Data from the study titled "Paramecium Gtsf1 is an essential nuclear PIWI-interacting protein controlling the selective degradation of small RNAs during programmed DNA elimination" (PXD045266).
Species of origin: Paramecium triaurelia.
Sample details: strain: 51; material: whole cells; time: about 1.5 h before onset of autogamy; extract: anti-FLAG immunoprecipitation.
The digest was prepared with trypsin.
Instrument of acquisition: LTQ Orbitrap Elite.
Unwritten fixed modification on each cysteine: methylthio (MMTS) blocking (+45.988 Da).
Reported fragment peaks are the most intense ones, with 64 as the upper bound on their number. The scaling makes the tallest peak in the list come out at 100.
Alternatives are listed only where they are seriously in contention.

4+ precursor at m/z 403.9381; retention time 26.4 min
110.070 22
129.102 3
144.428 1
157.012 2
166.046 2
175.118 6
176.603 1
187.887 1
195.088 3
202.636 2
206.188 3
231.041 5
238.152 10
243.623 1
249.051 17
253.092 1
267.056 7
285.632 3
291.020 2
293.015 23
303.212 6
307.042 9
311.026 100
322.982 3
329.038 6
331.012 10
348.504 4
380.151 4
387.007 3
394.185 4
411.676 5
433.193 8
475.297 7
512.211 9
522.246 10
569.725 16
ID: HGTHHHDSNDATKR
Match confidence: 0.99
PTMs: none; Calculated mass: 1611.7251 Da; Error: -1.1 ppm; Share of listed intensity explained: 38%; Bond coverage: 9 of 13; Measured neutral mass: 1611.723 Da; Stretches of unproven order: H1-G2, T3-H4, H6-D7, S8-N9
Fragment assignments:
- 110.070: H immonium
- 175.118: y(1)
- 195.088: b(2)
- 202.636: y(3)^2
- 238.152: y(4)^2
- 285.632: b(5)^2
- 303.212: y(2)
- 348.504: y(9)^3
- 380.151: b(10)^3
- 394.185: y(10)^3
- 411.676: b(7)^2
- 433.193: b(4)
- 475.297: y(4)
- 512.211: b(9)^2
- 522.246: y(9)^2
- 569.725: b(10)^2